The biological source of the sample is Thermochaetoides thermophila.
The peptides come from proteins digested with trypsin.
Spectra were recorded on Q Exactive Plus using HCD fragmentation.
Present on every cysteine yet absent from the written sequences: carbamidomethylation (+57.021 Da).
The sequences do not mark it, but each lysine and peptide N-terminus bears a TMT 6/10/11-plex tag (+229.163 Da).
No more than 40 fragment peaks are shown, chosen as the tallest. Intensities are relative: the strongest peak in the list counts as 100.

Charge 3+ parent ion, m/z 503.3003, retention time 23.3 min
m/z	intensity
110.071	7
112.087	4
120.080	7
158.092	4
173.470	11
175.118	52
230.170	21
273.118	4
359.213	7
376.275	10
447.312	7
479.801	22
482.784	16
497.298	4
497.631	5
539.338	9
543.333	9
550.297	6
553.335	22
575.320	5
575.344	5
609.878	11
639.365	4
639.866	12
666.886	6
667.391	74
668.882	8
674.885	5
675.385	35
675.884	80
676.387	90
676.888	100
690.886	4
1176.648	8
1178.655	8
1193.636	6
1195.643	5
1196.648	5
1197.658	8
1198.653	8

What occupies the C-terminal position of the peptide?
Arginine, R.

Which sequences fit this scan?
ELKEFLDR (98%)

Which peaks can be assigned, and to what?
[(175.118, "y_1"), (550.297, "y_4"), (575.344, "y_7++"), (359.213, "b_1"), (479.801, "b_4++"), (553.335, "b_5++"), (609.878, "b_6++"), (667.391, "b_7++"), (158.092, "y_1-NH3"), (273.118, "y_2-NH3"), (497.298, "precursor-H2O+++"), (112.087, "R-NH3 immonium"), (120.080, "F immonium"), (230.170, "tag ion"), (497.631, "precursor-H2O+++ isotope")]

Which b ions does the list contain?
b1, b4, b5, b6 and b7.

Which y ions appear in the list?
y1, y4 and y7.

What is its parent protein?
Sulfite reductase [NADPH] subunit beta (CTHT_0039450, G0S4A2, Chaetomium thermophilum), residues 737 to 744.